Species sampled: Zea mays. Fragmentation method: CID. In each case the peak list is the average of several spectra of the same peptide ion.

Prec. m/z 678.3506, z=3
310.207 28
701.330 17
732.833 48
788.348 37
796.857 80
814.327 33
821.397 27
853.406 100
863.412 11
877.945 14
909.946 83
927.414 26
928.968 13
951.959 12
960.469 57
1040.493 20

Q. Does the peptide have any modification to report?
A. Yes, as follows: oxidation on M13.

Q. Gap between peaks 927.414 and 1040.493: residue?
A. The interval measures 113.079 and matches leucine or isoleucine (L/I), residue mass 113.084.

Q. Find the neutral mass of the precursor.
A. The expression (m/z − 1.00728) × 3 evaluates to 2032.030 Da.

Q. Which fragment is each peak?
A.
814.327  y6
927.414  y7 +L
1040.493  y8 +I
732.833  y12++
796.857  y13++ +Q
853.406  y14++ +I
909.946  y15++ +I
960.469  y16++ +T
863.412  y7-CH4SO
788.348  y13-NH3++
821.397  y14-CH4SO++
877.945  y15-CH4SO++
951.959  y16-NH3++
310.207  b3-H2O

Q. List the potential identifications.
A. ITIIQSAEHILTM[Oxidation]FDER
Confidence: almost certain, 99%

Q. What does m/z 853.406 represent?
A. That's y14++ at m/z 853.406, in other words the last 14 residues (IQSAEHILTMFDER), charge 2+.

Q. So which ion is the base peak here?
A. Peak at m/z 853.406, assigned y14++: the last 14 residues (IQSAEHILTMFDER), charge 2+.

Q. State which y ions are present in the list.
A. y6, y7, y8, y12, y13, y14, y15 and y16.